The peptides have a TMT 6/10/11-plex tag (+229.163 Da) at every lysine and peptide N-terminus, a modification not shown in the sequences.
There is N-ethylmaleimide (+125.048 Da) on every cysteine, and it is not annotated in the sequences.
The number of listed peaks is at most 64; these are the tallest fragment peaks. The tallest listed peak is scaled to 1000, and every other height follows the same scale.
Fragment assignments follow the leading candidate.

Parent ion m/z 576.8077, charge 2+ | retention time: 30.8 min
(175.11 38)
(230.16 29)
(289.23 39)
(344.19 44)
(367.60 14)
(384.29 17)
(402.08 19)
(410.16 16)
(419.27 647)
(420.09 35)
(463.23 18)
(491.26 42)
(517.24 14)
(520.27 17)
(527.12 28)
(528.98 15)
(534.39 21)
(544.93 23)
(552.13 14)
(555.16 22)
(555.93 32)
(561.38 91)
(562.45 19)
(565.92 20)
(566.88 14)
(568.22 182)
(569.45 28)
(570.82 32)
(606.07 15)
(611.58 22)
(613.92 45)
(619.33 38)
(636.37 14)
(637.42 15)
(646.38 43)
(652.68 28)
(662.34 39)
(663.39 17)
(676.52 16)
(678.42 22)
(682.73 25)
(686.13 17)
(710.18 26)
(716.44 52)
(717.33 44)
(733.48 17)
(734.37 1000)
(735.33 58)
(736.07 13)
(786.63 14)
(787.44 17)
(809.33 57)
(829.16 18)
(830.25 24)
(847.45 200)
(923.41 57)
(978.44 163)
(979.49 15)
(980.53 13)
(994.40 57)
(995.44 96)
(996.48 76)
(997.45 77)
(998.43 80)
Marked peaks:
b4 734.37
y3 419.27
b5 847.45
b6 978.44
b4+i 735.33
y6 809.33
b4-H2O 716.44
b1 344.19
b2 491.26
y5 662.34
b3 619.33
y1 175.11
y3+i 420.09
y4 534.39
y5+i 663.39
b6+i 979.49
Assignment: NFQDIMR (almost certain, 99%)
Molecular formula: C47[13C]4H82N13[15N]O14S | Calculated monoisotopic mass: 1151.5960 Da | Precursor error: +4.2 ppm | Intensity explained: 61% | Bonds covered: 6 of 6 | Protein: 5-aminolevulinate synthase, non-specific, mitochondrial (Alas1, Q8VC19) | Location: 171-177 | Measured neutral mass: 1151.601 Da | Residues whose order the peaks leave open: none

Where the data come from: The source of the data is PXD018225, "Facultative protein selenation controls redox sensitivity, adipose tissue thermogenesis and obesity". The sample originates from Mus musculus. The protease used was trypsin. MS instrument: LTQ Orbitrap Velos | fragmentation: CID. Fragment m/z values are accurate only to about 0.5.